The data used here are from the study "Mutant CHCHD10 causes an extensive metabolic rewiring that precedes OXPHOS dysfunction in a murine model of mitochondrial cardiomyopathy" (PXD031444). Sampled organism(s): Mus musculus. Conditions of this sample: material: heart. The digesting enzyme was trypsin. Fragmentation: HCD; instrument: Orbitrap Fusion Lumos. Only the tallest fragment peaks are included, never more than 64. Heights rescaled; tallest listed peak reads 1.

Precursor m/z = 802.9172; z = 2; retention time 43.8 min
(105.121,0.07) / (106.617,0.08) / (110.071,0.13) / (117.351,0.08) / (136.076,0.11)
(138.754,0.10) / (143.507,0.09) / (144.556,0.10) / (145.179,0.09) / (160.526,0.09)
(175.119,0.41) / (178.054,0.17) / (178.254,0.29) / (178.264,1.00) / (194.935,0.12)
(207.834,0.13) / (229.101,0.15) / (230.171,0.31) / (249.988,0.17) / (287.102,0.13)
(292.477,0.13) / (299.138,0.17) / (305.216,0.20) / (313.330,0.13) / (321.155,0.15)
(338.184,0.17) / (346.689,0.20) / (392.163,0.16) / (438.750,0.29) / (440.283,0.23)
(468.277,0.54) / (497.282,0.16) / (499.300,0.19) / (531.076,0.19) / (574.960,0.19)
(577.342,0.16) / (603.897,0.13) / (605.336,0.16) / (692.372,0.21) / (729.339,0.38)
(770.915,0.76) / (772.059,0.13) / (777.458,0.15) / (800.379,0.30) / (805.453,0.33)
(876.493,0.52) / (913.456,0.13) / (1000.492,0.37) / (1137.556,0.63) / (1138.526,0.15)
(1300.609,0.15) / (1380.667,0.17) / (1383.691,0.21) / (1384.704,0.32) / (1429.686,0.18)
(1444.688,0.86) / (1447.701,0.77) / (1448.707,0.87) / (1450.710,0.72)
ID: [TMTpro]-YHSLAPMYYR, probability 0.99
PTMs: a TMTpro tag on the N-terminus
Monoisotopic mass: 1603.8142 Da
Error: +3.5 ppm
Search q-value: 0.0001
Order taken from the database: P6-Y8
Interpreted peaks:
(105.121,0.07) unknown / (106.617,0.08) unknown / (110.071,0.13) H immonium / (117.351,0.08) unknown / (136.076,0.11) Y immonium
(138.754,0.10) unknown / (143.507,0.09) unknown / (144.556,0.10) unknown / (145.179,0.09) unknown / (160.526,0.09) unknown
(175.119,0.41) y1 / (178.054,0.17) unknown / (178.254,0.29) unknown / (178.264,1.00) unknown / (194.935,0.12) unknown
(207.834,0.13) unknown / (229.101,0.15) unknown / (230.171,0.31) unknown / (249.988,0.17) unknown / (287.102,0.13) unknown
(292.477,0.13) unknown / (299.138,0.17) unknown / (305.216,0.20) cleaved tag / (313.330,0.13) unknown / (321.155,0.15) y2-NH3
(338.184,0.17) y2 / (346.689,0.20) unknown / (392.163,0.16) internal PMY / (438.750,0.29) b5++ / (440.283,0.23) a1
(468.277,0.54) b1 / (497.282,0.16) unknown / (499.300,0.19) unknown / (531.076,0.19) unknown / (574.960,0.19) unknown
(577.342,0.16) a2 / (603.897,0.13) unknown / (605.336,0.16) b2 / (692.372,0.21) b3 / (729.339,0.38) y5
(770.915,0.76) unknown / (772.059,0.13) unknown / (777.458,0.15) a4 / (800.379,0.30) y6 / (805.453,0.33) b4
(876.493,0.52) b5 / (913.456,0.13) y7 / (1000.492,0.37) y8 / (1137.556,0.63) y9 / (1138.526,0.15) unknown
(1300.609,0.15) unknown / (1380.667,0.17) unknown / (1383.691,0.21) unknown / (1384.704,0.32) unknown / (1429.686,0.18) unknown
(1444.688,0.86) unknown / (1447.701,0.77) unknown / (1448.707,0.87) unknown / (1450.710,0.72) unknown